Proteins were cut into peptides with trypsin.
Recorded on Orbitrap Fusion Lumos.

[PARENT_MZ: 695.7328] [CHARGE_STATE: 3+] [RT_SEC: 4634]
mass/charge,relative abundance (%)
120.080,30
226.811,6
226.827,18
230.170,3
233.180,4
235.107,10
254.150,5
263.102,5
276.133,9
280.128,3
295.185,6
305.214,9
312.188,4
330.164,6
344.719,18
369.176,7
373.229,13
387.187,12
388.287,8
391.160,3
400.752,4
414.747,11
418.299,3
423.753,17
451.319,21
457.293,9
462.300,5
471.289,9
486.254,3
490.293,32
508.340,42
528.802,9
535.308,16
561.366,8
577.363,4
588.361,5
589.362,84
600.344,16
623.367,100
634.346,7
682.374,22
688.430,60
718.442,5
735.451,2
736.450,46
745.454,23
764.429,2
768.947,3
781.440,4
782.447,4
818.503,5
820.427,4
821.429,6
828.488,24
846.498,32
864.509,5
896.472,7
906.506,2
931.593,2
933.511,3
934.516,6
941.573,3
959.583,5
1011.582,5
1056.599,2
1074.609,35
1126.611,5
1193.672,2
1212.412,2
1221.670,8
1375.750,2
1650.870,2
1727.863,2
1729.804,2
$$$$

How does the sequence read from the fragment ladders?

The precursor at m/z 695.7328 with charge 3+ has a neutral mass of 2084.177 Da.

The y ladder begins at 19.018 (water plus a proton) and is read from the C-terminus:
y1 451.319: +432.301 = K(+304.21)
y2 508.340: +57.021 = G
y3 623.367: +115.027 = a mass that would fit D
y4 736.450: +113.083 = L/I
y5 864.509: +128.059 = Q
y6 1011.582: +147.073 = F
y7 1126.611: +115.029 = D
Interval from the last y ion to the full peptide (MH+): 958.57 = a gap of unknown composition

b series read N-terminus first; origin at a proton (1.007):
b2 490.293: +489.286 = a mass that would fit A + N, or G + Q, after taking off the terminal +304.21
b3 589.362: +99.069 = V
b4 688.430: +99.068 = V
b5 745.454: +57.024 = G
b6 846.498: +101.044 = T
b7 959.583: +113.085 = L/I
b8 1074.609: +115.026 = D
b9 1221.670: +147.061 = F

That gives {489.286}VVGTLDFQL{115.027}GK(+304.21); these steps do not settle the rest. Leu and Ile weigh the same, so both are written L.

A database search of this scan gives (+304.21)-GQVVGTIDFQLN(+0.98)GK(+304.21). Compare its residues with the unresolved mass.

489.286 Da is (+304.21)-GQ, whose residues add up to 489.287.
115.027 Da is N(+0.98), whose residues add up to 115.027.
Whole peptide: calculated 2084.176 Da, measured 2084.177.

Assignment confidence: 99%
Peak identities: 120.080 -> imm. F; 235.107 -> int(DF-CO); 263.102 -> int(DF); 276.133 -> int(FQ); 305.214 -> whole tag; 312.188 -> y3++; 330.164 -> int(TID); 387.187 -> int(GTID); 391.160 -> int(DFQ); 451.319 -> y1; 462.300 -> a2; 490.293 -> b2; 508.340 -> y2; 561.366 -> a3; 589.362 -> b3; 623.367 -> y3; 688.430 -> b4; 718.442 -> y4-H2O; 736.450 -> y4; 745.454 -> b5; 818.503 -> a6; 828.488 -> b6-H2O; 846.498 -> b6; 864.509 -> y5; 931.593 -> a7; 941.573 -> b7-H2O; 959.583 -> b7; 1011.582 -> y6; 1056.599 -> b8-H2O; 1074.609 -> b8; 1126.611 -> y7; 1221.670 -> b9